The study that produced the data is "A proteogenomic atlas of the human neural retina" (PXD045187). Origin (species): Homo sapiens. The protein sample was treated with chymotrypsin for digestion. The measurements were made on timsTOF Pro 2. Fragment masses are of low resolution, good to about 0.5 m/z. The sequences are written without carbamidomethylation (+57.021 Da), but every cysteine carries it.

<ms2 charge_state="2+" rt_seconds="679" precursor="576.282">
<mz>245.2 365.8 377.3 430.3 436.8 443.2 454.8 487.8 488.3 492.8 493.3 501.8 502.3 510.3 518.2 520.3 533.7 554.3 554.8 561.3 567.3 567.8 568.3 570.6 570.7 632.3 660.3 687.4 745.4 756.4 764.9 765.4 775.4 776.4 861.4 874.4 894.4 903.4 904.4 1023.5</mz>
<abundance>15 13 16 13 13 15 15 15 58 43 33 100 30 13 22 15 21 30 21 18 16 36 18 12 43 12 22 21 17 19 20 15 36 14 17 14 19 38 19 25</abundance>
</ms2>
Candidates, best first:
- KESESVDKVM 0.99
Modifications: none; Formula: C47H82N12O19S; Bond coverage: 7 of 9; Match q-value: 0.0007; From protein: Heterogeneous nuclear ribonucleoprotein D0 (HNRNPD, Q14103); Cleavage: one end was not made by the enzyme
Peaks accounted for: y3 = 377.3; b9++ = 501.8; b5 = 561.3; precursor-H2O++ = 567.3; a6 = 632.3; b6 = 660.3; b7 = 775.4; b7 M+1 = 776.4; y8 = 894.4; b8 = 903.4; b8 M+1 = 904.4; y9 = 1023.5